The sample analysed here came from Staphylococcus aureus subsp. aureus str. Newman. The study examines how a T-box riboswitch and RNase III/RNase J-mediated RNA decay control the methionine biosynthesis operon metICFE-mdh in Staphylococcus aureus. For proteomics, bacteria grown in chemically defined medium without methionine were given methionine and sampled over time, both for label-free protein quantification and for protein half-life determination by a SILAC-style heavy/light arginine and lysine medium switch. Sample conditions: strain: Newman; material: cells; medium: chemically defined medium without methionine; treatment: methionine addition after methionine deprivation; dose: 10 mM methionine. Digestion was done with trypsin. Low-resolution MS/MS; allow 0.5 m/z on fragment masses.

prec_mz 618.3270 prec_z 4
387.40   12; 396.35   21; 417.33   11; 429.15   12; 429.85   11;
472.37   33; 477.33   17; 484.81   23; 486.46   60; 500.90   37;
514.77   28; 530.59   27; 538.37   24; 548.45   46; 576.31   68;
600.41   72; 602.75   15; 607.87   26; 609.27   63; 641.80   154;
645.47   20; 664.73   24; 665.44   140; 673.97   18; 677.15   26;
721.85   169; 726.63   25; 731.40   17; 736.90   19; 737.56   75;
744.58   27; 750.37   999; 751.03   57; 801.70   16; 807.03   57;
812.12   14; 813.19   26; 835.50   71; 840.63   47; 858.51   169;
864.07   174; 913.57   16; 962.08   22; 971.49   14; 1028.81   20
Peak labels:
665.44,y11(2+)
721.85,y12(2+)
750.37,y13(2+)
807.03,y14(2+)
835.50,y15(2+)
864.07,y16(2+)
962.08,y18(2+)
641.80,y18(3+)
548.45,b5
645.47,b6
744.58,b7
858.51,b9
1028.81,b11
840.63,b9-18
Proposed peptide: FLSSLPVGGIGLDFVHDNGYNLK[Label:13C(6)15N(2)] (possible); else FLSSLPVGGLGLDFVHDNGYNLK[Label:13C(6)15N(2)] (possible)
Leucine and isoleucine cannot be told apart here.